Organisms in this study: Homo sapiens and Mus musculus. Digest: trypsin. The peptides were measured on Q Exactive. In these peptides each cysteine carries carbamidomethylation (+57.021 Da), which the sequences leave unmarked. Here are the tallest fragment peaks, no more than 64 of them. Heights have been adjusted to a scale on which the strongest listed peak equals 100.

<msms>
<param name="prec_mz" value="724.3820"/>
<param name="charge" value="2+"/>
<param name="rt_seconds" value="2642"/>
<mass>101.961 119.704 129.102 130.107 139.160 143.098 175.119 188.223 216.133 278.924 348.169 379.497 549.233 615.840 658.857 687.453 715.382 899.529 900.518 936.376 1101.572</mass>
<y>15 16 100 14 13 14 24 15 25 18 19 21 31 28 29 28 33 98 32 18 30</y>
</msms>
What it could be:
  MSKSDPDKLATVR, 0.90
Modifications: none | Formula: C60H106N18O21S | Theoretical neutral mass: 1446.7501 Da | Error: -0.4 ppm | Cleavages seen: 5 of 12 | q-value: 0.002 | Neutral mass: 1446.749 Da | Residues the ladder does not order: S2-K3, S4-D5, P6-D7, K8-V12
Explained peaks:
175.119: y(1)
216.133: internal-SK
549.233: b(5)
658.857: y(12)++
687.453: y(6)
715.382: precursor-H2O++
899.529: y(8)
1101.572: y(10)